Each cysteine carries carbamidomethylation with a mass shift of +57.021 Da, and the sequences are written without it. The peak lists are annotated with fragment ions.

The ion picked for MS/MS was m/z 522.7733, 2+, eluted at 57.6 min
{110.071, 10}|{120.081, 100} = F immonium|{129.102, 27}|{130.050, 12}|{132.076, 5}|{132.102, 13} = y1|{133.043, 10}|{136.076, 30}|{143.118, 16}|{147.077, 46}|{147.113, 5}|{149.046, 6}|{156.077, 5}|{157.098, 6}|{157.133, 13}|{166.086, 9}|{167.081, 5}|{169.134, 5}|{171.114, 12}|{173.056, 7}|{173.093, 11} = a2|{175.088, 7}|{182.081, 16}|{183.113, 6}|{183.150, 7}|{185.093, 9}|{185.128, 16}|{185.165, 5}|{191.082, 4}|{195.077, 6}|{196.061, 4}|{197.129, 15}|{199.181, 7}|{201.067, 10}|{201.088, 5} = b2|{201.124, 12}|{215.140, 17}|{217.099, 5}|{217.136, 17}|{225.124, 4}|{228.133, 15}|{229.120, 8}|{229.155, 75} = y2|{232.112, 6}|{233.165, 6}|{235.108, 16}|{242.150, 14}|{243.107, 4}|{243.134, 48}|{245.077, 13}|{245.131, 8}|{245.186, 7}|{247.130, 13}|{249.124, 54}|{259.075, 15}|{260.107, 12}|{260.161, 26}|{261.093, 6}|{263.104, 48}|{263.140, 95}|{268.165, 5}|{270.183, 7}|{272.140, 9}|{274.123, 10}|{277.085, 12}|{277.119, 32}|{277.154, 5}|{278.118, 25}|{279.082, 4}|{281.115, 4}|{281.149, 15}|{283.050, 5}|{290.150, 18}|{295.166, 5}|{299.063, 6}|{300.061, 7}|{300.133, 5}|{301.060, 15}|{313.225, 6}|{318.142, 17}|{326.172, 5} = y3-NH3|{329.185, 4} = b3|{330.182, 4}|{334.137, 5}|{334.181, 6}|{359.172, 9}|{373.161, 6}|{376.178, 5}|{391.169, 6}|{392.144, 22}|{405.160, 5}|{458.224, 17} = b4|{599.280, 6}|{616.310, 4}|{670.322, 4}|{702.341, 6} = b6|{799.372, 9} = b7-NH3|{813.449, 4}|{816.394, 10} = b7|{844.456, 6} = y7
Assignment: AEKEPFNPI, favoured, 70% or another sequence or form, outside chance, 30%

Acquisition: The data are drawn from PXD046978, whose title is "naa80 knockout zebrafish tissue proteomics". The origin of the sample is Danio rerio. Sample details: material: gut; genotype: wild type. Digestion enzyme: trypsin. Data were collected with HCD fragmentation on Orbitrap Exploris 480.